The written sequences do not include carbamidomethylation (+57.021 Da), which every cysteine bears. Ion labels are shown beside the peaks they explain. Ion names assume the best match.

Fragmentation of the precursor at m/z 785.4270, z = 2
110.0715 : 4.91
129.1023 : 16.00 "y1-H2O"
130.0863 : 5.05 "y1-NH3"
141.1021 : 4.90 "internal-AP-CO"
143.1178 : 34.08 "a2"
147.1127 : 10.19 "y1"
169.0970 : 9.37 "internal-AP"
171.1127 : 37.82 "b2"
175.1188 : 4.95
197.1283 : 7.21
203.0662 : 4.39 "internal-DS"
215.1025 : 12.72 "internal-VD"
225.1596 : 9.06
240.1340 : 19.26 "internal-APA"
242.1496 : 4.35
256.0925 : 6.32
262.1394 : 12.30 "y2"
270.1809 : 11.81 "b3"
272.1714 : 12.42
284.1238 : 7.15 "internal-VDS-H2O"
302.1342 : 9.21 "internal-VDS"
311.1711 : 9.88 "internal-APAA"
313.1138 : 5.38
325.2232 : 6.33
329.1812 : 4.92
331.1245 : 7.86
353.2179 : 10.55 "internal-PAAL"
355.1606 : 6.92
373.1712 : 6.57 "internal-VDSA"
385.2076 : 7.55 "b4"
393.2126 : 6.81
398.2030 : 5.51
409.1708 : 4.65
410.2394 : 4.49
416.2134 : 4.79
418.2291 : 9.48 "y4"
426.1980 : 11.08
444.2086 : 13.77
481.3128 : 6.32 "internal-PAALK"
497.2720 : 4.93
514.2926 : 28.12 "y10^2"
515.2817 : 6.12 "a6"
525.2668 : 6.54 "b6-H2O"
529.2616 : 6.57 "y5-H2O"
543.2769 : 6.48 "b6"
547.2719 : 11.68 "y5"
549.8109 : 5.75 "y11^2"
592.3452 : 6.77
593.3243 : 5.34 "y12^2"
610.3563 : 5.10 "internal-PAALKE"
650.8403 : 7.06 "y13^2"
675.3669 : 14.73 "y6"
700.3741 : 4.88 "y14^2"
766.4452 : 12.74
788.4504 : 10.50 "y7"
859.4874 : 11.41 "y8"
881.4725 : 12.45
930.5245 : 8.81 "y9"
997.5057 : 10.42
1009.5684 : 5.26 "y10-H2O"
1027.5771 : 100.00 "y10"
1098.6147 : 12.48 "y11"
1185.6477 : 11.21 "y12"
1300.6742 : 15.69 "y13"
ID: GLVDSAPAALKEGVDK
Match confidence: high
Precursor error: -1.0 ppm | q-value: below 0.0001

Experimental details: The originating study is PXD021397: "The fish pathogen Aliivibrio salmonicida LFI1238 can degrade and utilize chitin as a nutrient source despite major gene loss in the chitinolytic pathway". Sample organism: Aliivibrio salmonicida LFI1238. Recorded for this sample: strain: LFI1238; medium: minimal medium with 1% beta-chitin as sole carbon source; time: mid-exponential phase. Proteolysis: trypsin. The spectra come from Q Exactive, and fragmentation was by HCD.